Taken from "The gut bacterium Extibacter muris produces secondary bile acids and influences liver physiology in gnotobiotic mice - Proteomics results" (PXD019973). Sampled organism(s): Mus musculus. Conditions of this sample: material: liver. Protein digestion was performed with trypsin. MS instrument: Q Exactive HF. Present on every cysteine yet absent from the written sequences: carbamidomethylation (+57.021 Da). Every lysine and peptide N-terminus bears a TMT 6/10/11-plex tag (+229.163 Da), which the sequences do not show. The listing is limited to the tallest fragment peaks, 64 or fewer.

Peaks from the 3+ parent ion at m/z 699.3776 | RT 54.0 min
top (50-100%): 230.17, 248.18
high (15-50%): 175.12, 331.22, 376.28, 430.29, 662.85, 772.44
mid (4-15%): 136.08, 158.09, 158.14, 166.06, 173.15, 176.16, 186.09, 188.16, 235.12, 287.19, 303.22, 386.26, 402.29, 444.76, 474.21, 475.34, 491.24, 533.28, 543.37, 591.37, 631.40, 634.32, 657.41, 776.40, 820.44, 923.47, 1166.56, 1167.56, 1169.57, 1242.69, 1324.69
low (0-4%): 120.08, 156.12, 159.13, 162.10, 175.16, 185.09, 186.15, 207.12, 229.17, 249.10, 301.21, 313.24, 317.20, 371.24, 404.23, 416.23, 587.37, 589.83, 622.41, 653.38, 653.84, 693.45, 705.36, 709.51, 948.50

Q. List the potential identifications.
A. TVINDPSYKENAMR
Certainty: very strong

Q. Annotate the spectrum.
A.
- 230.17: whole tag
- 772.44: b5
- 662.85: y9 2+
- 175.12: y1
- 331.22: b1
- 430.29: b2
- 136.08: imm. Y
- 543.37: b3
- 491.24: y4
- 657.41: b4
- 158.09: y1-NH3
- 402.29: a2
- 303.22: a1
- 1324.69: y9
- 474.21: y4-NH3
- 948.50: int. PSYKEN
- 653.84: y9-H2O 2+

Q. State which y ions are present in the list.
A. y1, y4 and y9.

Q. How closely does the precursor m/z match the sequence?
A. The error is -1.3 ppm, given a calculated m/z of 699.3785.

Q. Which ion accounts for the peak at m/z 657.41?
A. m/z 657.41: b4, the first 4 residues (TVIN), charge 1+.